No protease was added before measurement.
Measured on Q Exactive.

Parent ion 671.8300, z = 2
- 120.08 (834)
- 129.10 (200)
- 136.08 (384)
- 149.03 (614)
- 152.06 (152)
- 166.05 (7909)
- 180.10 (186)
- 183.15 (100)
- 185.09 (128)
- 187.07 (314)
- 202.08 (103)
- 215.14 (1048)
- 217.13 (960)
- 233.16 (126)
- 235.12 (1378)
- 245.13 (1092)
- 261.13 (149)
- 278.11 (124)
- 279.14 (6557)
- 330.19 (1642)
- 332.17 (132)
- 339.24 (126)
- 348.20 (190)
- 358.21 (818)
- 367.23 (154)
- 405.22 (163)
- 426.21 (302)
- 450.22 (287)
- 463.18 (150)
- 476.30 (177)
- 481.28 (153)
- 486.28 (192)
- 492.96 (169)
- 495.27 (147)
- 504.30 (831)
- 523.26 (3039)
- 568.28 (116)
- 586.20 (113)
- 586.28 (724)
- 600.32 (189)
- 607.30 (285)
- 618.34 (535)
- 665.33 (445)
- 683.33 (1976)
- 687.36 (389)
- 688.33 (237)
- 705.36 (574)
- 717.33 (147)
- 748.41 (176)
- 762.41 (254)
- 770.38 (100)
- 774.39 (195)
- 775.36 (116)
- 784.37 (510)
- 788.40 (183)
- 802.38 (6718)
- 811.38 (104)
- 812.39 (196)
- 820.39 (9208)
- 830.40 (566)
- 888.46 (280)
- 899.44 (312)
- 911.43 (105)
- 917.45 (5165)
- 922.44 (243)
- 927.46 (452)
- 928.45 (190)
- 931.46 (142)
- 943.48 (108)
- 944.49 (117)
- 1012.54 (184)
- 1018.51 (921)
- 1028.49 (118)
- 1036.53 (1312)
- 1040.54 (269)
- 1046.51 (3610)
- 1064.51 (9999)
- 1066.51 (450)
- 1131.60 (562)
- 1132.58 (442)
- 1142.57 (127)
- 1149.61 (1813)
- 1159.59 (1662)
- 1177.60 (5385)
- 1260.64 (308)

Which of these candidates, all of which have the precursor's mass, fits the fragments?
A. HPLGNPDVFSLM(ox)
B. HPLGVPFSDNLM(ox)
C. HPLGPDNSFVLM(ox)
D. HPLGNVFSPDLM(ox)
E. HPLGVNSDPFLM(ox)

E (HPLGVNSDPFLM(ox)). Matched b and y ions by option: 8 for A, 9 for B, 7 for C, 8 for D and 14 for E.

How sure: 0.99
Peak identities: 1064.51: b10, 820.39: b8, 166.05: y1, 802.38: b8-18, 279.14: y2, 1177.60: b11, 917.45: b9, 1046.51: b10-18, 523.26: y4, 1149.61: a11, 1159.59: b11-18, 330.19: b3-18, 235.12: b2, 1036.53: a10, 245.13: internal PF, 215.14: y2-64, 217.13: internal PF-28, 120.08: immonium F, 504.30: b5, 358.21: internal PFL, 705.36: b7, 618.34: b6, 687.36: b7-18, 899.44: b9-18, 426.21: y3, 450.22: b9-18^2, 486.28: b5-18, 348.20: b3, 600.32: b6-18, 476.30: a5, 405.22: b4, 367.23: internal PLGV, 481.28: internal PLGVN, 261.13: y2-18, 775.36: y7-64, 202.08: internal NS